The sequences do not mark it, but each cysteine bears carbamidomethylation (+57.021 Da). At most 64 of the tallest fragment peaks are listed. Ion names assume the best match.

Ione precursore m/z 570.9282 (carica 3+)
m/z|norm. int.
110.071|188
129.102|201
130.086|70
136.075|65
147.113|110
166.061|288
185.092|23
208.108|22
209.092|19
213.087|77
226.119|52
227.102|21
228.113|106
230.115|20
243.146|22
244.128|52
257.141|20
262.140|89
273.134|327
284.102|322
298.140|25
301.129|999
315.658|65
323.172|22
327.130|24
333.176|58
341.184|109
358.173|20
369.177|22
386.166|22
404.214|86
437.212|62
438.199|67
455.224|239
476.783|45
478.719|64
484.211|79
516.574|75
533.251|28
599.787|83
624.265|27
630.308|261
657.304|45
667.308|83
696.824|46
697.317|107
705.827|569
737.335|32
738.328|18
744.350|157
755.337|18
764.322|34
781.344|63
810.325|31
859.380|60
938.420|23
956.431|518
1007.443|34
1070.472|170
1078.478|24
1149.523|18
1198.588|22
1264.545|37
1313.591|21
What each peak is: H immonium (110.071); y1-H2O (129.102); y1-NH3 (130.086); Y immonium (136.075); y1 (147.113); PD-CO internal (185.092); PE-H2O internal (209.092); PD internal (213.087); PE internal (227.102); KN internal (243.146); y2-H2O (244.128); y2 (262.140); a2 (273.134); PEA internal (298.140); b2 (301.129); y6 2+ (315.658); NPD internal (327.130); y3 (333.176); PDK internal (341.184); DKN internal (358.173); PEAA internal (369.177); y4 (404.214); PDKN internal (455.224); y9 2+ (478.719); b8 2+ (484.211); y14 3+ (516.574); y5 (533.251); y11 2+ (599.787); PDNPEA internal (624.265); y6 (630.308); y12 2+ (657.304); PDKNPD internal (667.308); y13-H2O 2+ (696.824); y13-NH3 2+ (697.317); y13 2+ (705.827); b6-H2O (737.335); y7 (744.350); y8 (859.380); y9-H2O (938.420); y9 (956.431); y10 (1070.472); y12 (1313.591)
Shortlist: {"YHPDKNPDNPEAADK": "firm, 99%"}
Mods: none | Elemental formula: C73H107N21O27 | Theoretical neutral mass: 1709.7645 Da | Error: -1.0 ppm | Explained intensity: 80% | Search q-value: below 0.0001 | Precursor neutral mass: 1709.763 Da | Stretches of unproven order: none

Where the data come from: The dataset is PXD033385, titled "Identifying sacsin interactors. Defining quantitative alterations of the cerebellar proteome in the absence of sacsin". Organisms in this study: Homo sapiens and Mus musculus. Sample details: strain: C57BL/6; material: cerebellum; genotype: Sacs knockout; extract: whole tissue lysate (8 M urea); method: Orbitrap Exploris 480. Digest: trypsin. For these spectra the fragmentation method was HCD.